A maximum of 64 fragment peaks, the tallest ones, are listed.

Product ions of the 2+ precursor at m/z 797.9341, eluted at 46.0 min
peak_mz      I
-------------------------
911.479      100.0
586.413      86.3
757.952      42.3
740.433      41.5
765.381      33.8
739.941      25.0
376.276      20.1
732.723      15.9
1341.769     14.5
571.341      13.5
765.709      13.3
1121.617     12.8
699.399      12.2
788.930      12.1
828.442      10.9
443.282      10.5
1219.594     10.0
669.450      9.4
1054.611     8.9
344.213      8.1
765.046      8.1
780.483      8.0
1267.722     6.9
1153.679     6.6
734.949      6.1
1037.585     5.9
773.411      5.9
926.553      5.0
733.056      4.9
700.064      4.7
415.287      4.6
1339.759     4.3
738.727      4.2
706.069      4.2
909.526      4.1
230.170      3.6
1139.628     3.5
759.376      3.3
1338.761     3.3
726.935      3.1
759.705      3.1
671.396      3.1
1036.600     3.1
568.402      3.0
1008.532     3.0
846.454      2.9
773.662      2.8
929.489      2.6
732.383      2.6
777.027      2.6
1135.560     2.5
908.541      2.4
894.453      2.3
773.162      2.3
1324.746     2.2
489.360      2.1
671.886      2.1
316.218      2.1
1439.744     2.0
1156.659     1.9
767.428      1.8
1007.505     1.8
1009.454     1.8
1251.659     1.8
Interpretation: (tmt)-NVQQET(ph)PIK(tmt)
Confidence in the match: 0.99
Other possibilities: none
Chemical formula: C61[13C]8H118N15[15N]2O23P
Theoretical neutral mass: 1593.8533 Da
Mass error: +0.2 ppm
Share of listed intensity explained: 54%
Bonds covered: 8 of 8
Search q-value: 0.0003
Source protein: PHAX domain-containing protein, putative (PF3D7_1021900, Q8IJI4)
Protein positions: 1011-1019
Neutral mass: 1593.854 Da
Order taken from the database: none
Ion assignments:
ion	m/z
cleaved tag	230.170
a1	316.218
b1	344.213
y1	376.276
a2	415.287
b2	443.282
y2	489.360
y3-H2O	568.402
b3	571.341
y3	586.413
y4-H3PO4	669.450
b4	699.399
y4	767.428
prec-H2O++	788.930
b5	828.442
b6-H3PO4	911.479
y6-H3PO4	926.553
y6-NH3	1007.505
b7-H3PO4	1008.532
b6	1009.454
y7-H3PO4	1054.611
b8-H3PO4	1121.617
y7-NH3	1135.560
y8-H3PO4	1153.679
b8	1219.594
y8	1251.659

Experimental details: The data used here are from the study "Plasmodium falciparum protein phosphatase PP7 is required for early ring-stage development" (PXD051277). Sample from Plasmodium falciparum 3D7. The sample: strain: 3D7 DiCre PP7-HA:loxP; material: schizonts (saponin-lysed parasite pellet); medium: RPMI 1640 with Albumax II in human erythrocytes; extract: SMOAC phosphopeptide enrichment, basic reversed-phase fractionation; tmt channels: vehicle (DMSO) vs rapamycin-induced PP7 disruption, 5 each; fraction: fraction 4. Digested with trypsin. Precursors were fragmented using CID; instrument: Orbitrap Eclipse.